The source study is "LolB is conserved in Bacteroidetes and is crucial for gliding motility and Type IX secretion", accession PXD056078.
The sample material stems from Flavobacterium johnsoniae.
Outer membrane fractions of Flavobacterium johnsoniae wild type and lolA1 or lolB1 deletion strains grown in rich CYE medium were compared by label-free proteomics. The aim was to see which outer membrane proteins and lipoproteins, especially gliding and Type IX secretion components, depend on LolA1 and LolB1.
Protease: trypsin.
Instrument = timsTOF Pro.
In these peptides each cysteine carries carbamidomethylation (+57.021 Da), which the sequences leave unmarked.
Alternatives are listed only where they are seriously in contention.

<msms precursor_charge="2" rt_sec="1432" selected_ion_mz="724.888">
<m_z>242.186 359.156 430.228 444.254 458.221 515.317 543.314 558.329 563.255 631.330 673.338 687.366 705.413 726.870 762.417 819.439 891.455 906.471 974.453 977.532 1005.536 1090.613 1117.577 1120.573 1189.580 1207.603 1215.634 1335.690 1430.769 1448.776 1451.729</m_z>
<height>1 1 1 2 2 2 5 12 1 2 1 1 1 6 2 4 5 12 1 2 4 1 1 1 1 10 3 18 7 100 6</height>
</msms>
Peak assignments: 242.186: b2, 359.156: internal-DVSG, 430.228: internal-KSDV, 444.254: b4, 515.317: a5, 543.314: b5, 558.329: y5, 687.366: b7, 762.417: y7, 819.439: y8, 891.455: b9, 906.471: y9, 1005.536: y10, 1120.573: y11, 1189.580: y12-18, 1207.603: y12, 1215.634: b12, 1335.690: y13, 1448.776: p
What it could be:
#1 IKSDVSGGFPQVSK, probability 0.99
PTMs: none
Calculated monoisotopic mass: 1447.7671 Da
Intensity explained: 85%
Bonds covered: 9 of 13
Taxon: Flavobacterium johnsoniae
Residues whose order the peaks leave open: G8-F9, P10-V12, S13-K14